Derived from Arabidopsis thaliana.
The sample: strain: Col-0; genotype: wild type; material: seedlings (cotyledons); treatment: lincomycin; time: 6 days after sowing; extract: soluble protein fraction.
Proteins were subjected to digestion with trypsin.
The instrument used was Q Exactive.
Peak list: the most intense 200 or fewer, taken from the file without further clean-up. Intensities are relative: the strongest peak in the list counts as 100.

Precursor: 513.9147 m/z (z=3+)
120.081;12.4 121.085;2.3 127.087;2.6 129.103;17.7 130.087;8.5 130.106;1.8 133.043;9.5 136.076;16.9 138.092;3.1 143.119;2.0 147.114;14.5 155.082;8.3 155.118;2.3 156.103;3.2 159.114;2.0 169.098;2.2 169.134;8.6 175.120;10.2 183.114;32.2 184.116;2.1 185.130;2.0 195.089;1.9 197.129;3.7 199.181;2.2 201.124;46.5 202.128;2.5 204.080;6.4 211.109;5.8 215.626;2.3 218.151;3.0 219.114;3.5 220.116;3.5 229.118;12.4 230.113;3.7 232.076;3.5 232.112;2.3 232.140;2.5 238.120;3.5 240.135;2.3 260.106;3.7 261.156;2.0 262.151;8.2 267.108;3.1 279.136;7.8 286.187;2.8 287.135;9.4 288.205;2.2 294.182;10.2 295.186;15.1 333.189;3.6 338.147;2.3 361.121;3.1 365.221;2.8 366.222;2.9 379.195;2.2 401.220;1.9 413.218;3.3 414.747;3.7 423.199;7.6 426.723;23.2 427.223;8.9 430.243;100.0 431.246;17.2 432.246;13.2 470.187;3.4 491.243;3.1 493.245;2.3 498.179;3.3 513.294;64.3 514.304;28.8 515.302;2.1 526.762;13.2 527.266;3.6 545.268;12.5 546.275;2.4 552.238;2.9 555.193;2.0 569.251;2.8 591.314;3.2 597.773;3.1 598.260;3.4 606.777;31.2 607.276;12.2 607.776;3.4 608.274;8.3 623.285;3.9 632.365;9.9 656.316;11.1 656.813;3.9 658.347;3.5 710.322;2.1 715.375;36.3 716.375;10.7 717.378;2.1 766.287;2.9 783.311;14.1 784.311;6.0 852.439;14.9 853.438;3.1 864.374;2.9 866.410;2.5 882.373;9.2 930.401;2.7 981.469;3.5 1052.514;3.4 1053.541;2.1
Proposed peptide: EVVC(+57.02)AEHGIDPTGR
Probability correct: 99%
Elemental formula: C63H102N20O23S | Theoretical neutral mass: 1538.7147 Da | Precursor error: +4.9 ppm | Explained intensity: 53% | Bonds covered: 12 of 13 | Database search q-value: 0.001 | Neutral mass: 1538.722 Da | Peptide ends: one end was not made by the enzyme
Annotation: y1 (175.120), y2 (232.140), y3 (333.189), y4 (430.243), y4++ (215.626), y5 (545.268), y6 (658.347), y7 (715.375), y8 (852.439), y8++ (426.723), y9 (981.469), y9++ (491.243), y10 (1052.514), y10++ (526.762), y11++ (606.777), y12++ (656.316), b2 (229.118), b8 (882.373), y4-NH3 (413.218), y11-H2O++ (597.773), y11-NH3++ (598.260), b2-H2O (211.109), b8-H2O (864.374), a2 (201.124), int. HG (195.089), int. C(+57.02)A-CO (204.080), int. C(+57.02)A (232.076), int. VC(+57.02)-CO (232.112), int. VC(+57.02) (260.106), int. EH (267.108), int. AEH (338.147), int. C(+57.02)AE (361.121), int. HGID (423.199), int. IDPT (427.223), int. C(+57.02)AEH (498.179), immonium C(cam) (133.043), a2 isotope (202.128), y4 isotope (431.246), y10++ isotope (527.266), y5 isotope (546.275), y11++ isotope (607.276), y11++ 2nd isotope (607.776), y12++ isotope (656.813), y7 isotope (716.375), y7 2nd isotope (717.378), y8 isotope (853.438)